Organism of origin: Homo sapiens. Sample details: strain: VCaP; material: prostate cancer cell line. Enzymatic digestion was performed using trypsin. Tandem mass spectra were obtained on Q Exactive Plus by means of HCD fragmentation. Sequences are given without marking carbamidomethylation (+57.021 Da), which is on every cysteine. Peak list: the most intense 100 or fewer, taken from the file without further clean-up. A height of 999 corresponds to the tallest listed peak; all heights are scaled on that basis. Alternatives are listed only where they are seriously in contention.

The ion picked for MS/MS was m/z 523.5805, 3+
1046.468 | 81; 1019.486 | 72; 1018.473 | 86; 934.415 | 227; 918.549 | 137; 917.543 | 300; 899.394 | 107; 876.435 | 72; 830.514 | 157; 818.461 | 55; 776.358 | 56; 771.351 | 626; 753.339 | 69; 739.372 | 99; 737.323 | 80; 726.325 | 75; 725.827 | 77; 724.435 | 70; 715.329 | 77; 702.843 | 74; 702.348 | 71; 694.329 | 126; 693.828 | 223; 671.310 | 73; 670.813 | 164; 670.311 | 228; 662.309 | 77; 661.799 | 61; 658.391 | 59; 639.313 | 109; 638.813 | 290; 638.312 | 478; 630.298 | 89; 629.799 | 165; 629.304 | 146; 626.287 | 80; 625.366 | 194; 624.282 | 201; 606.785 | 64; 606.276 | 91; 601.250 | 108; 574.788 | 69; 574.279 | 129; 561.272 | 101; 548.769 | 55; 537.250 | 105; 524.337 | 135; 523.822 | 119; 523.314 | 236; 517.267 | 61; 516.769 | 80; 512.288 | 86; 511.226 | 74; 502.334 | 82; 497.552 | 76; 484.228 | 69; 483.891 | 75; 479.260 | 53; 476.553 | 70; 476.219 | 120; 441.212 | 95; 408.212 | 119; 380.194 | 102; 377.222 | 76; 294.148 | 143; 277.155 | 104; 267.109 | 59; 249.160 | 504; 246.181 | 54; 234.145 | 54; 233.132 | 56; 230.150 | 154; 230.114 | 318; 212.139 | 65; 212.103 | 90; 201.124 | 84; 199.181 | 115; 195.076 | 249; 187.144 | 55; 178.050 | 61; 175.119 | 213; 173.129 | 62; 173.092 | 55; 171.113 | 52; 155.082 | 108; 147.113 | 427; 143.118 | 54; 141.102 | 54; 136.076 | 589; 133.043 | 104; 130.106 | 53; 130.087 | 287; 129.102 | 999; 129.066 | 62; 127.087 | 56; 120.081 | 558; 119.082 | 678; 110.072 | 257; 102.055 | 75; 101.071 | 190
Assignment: TQQDRPEICFM(ox)K - 99%
PTMs: oxidation on M11; Formula: C65H105N19O22S2; Calculated mass: 1567.7123 Da; Precursor mass error: +4.7 ppm; Backbone bonds with an ion: 8 of 11; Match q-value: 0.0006; Order not fixed by the main ion series: T1-Q2, P6-I8
What each peak is: imm(Q) at 101.07; imm(E) at 102.06; imm(F) at 120.08; y(1)-H2O at 129.10; y(1)-NH3 at 130.09; y(1)-H2O 13C at 130.11; imm(C(cam)) at 133.04; y(1) at 147.11; b(2)-H2O at 212.10; b(2) at 230.11; y(2)-CH4SO at 230.15; y(2) at 294.15; y(3)-CH4SO at 377.22; y(3) at 441.21; y(8)-CH4SO++ at 516.77; y(8)-CH4SO++ 13C at 517.27; y(4)-CH4SO at 537.25; y(8)++ at 548.77; y(9)-CH4SO++ at 574.28; y(4) at 601.25; y(9)++ at 606.28; b(5) at 629.30; y(10)-CH4SO++ at 638.31; y(10)-CH4SO++ 13C at 638.81; y(10)-CH4SO++ 13C2 at 639.31; y(10)-NH3++ at 661.80; y(10)++ at 670.31; y(10)++ 13C at 670.81; y(10)++ 13C2 at 671.31; y(11)-NH3++ at 725.83; y(11)-NH3++ 13C at 726.33; y(7)-CH4SO at 876.44
Likely also present: KM(ox)EGVTNAVLHEVK/3 at m/z 524.28, with y(2) at 246.18; b(5) at 561.27; y(5) at 625.37; y(6) at 724.44; b(7) at 776.36